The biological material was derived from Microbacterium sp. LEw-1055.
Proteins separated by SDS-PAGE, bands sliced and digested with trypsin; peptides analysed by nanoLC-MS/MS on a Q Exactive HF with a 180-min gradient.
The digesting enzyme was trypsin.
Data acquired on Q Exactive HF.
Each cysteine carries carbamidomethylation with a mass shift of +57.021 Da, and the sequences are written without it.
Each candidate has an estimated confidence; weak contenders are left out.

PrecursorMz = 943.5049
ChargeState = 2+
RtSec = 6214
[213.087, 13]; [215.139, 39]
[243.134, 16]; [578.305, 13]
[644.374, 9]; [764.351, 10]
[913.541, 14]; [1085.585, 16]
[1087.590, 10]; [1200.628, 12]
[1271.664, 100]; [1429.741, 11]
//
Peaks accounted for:
- y5, 578.31
- y10, 1087.59
- y12, 1271.66
- y14, 1429.74
- b2, 243.13
- a2, 215.14
Best candidate: EILTGTPSPLLADFNAAR
Chance of being right: 0.90
Elemental formula: C84H136N22O27 | Bonds covered: 5 of 17 | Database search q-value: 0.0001 | Precursor neutral mass: 1884.995 Da